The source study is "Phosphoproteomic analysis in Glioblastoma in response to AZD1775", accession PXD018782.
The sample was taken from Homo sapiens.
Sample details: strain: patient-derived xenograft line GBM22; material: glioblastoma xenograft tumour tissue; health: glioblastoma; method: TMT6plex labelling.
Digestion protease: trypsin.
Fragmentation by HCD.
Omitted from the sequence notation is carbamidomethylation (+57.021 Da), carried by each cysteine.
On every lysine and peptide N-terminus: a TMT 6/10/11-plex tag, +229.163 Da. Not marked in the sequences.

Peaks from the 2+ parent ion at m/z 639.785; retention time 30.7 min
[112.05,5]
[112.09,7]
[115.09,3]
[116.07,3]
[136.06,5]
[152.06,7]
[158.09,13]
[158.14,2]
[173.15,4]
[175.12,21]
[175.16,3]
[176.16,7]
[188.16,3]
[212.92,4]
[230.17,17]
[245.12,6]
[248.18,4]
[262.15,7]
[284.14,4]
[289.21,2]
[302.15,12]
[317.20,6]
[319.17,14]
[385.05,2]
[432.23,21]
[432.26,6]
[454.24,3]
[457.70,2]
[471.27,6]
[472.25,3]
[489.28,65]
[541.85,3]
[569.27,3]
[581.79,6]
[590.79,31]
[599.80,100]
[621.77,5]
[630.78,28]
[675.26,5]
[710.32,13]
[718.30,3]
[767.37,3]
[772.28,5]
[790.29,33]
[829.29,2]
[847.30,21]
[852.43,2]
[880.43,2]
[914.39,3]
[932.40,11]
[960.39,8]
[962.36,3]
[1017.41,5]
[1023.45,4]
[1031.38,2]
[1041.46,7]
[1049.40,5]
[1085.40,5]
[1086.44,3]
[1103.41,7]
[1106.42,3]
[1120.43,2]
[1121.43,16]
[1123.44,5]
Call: SDY(ph)DGIGSR
Certainty: very strong, 99%
PTMs: phosphorylation on Y3 | Molecular formula: C47[13C]4H81N13[15N]O22P | Theoretical neutral mass: 1277.5492 Da | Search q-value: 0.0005 | Protein: ATP-dependent RNA helicase DDX3X (DDX3X, O00571) | Protein's organism: Homo sapiens | Measured neutral mass: 1277.555 Da | Residues the ladder does not order: none
Peaks accounted for:
y5 489.28
b4 790.29
prec-H3PO4(2+) 590.79
prec-H2O(2+) 630.78
y1 175.12
b2 432.23
b5 847.30
tag ion 230.17
y3 319.17
y1-NH3 158.09
y3-NH3 302.15
a6 932.40
b6 960.39
y2 262.15
immonium R-NH3 112.09
y2-NH3 245.12
b1 317.20
y5-H2O 471.27
y4 432.26
b7 1017.41
b4-H2O 772.28
b3 675.26
b8-H2O 1086.44
y8 962.36
y5-NH3 472.25
a1 289.21
b5-H2O 829.29